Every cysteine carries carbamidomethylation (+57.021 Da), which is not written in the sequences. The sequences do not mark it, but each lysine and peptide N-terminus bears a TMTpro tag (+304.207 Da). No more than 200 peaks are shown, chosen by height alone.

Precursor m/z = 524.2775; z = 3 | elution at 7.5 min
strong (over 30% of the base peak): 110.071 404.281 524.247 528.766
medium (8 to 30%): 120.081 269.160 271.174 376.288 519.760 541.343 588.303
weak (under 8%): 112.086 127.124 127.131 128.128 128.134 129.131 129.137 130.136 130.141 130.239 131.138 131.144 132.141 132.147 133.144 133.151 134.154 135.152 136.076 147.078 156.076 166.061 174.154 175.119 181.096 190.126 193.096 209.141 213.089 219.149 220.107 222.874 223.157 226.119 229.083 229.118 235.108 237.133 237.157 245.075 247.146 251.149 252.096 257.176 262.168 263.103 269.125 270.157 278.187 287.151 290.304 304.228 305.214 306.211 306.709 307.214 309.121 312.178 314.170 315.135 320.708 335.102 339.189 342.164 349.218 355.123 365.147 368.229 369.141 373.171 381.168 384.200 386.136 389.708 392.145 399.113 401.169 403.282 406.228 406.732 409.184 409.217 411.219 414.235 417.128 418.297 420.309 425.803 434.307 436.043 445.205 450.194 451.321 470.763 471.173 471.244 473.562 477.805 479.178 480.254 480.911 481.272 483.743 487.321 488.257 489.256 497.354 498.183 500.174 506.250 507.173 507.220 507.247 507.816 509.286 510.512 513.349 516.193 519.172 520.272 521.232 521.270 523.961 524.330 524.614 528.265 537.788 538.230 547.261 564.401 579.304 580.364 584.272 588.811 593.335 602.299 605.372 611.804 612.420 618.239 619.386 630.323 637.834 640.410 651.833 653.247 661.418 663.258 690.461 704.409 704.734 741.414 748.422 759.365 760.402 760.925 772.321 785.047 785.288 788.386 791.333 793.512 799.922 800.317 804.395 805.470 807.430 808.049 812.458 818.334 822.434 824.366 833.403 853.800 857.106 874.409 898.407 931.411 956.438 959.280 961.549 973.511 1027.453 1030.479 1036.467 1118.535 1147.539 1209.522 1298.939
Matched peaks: 269.16 is y2 | 368.23 is y3 | 630.32 is y5 | 759.37 is y6 | 931.41 is y8 | 1030.48 is y9 | 584.27 is y10++ | 404.28 is b1 | 541.34 is b2 | 271.17 is b2++ | 640.41 is b3 | 320.71 is b3++ | 349.22 is b4++ | 812.46 is b5 | 406.73 is b5++ | 528.77 is b7++ | 602.30 is b8++ | 651.83 is b9++ | 251.15 is y2-H2O | 262.17 is b2-H2O++ | 519.76 is b7-H2O++ | 376.29 is a1 | 513.35 is a2 | 612.42 is a3 | 209.14 is int. HV-CO | 235.11 is int. DF-CO | 237.13 is int. HV | 245.08 is int. DE | 263.10 is int. DF | 384.20 is int. FVH | 392.15 is int. EDF | 409.18 is int. HVGD | 507.17 is int. DEDF | 110.07 is immonium H | 120.08 is immonium F | 305.21 is tag ion | 127.12 is tag reporter | 127.13 is tag reporter | 128.13 is tag reporter | 128.13 is tag reporter | 129.13 is tag reporter | 129.14 is tag reporter | 130.14 is tag reporter | 130.14 is tag reporter | 131.14 is tag reporter | 131.14 is tag reporter | 132.14 is tag reporter | 132.15 is tag reporter | 133.14 is tag reporter | 133.15 is tag reporter | 134.15 is tag reporter | 135.15 is tag reporter
Candidates, best first:
1. VHVGDEDFVHL	very high, 99%
Chemical formula: C65[13C]7H108N16[15N]2O21
Mass error: -0.3 ppm
Backbone bonds with an ion: 9 of 10
Taxon: Homo sapiens
Termini: one end was not made by the enzyme

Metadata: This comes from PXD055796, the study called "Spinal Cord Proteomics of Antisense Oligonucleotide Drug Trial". The sample was taken from Homo sapiens. Sample details: run type: fraction series; material: spinal cord tissue; extract: high-pH reversed-phase peptide fraction; fraction: 58. Proteins were proteolysed with trypsin. Tandem mass spectra were obtained on Orbitrap Astral by means of HCD fragmentation.